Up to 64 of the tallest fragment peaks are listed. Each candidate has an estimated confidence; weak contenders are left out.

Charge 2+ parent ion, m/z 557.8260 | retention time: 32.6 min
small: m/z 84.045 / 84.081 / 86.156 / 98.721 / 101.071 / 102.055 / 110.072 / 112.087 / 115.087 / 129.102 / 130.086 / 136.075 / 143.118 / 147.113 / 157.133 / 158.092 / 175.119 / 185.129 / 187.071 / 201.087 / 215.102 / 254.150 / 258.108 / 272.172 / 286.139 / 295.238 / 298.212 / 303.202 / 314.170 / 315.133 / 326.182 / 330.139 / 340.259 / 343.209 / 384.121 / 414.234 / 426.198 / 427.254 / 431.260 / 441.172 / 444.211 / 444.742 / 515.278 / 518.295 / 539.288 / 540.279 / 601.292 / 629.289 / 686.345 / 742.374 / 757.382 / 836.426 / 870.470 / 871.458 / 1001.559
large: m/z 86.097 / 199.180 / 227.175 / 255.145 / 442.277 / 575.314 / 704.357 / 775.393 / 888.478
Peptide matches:
#1 ILIAEGSQGVK [99%]
Chemical formula: C49H87N13O16
Theoretical neutral mass: 1113.6394 Da
Precursor mass error: -1.7 ppm
Explained intensity: 77%
Bond coverage: 9 of 10
Taxon: Paracoccus denitrificans
Precursor neutral mass: 1113.637 Da
Identified fragments: imm. E-H2O = 84.045; imm. K-NH3 = 84.081; imm. L/I = 86.097; imm. Q = 101.071; imm. E = 102.055; y1-H2O = 129.102; y1-NH3 = 130.086; y1 = 147.113; internal IA-CO = 157.133; internal IA = 185.129; internal EG = 187.071; a2 = 199.180; internal AE = 201.087; b2 = 227.175; internal AEG = 258.108; internal LIA = 298.212; y3 = 303.202; internal IAE = 314.170; internal GSQG = 330.139; b3 = 340.259; y4-NH3 = 414.234; internal LIAE = 427.254; y4 = 431.260; y9(2+) = 444.742; y5 = 518.295; y6 = 575.314; y7-H2O = 686.345; y7 = 704.357; y8-H2O = 757.382; y8 = 775.393; y9-H2O = 870.470; y9-NH3 = 871.458; y9 = 888.478; y10 = 1001.559

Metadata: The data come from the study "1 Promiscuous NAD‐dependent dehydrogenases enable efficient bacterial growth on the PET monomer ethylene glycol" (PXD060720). Taxonomy: Paracoccus denitrificans SD1. Protease used: trypsin. MS2 spectra: HCD, acquired on Orbitrap Exploris 480.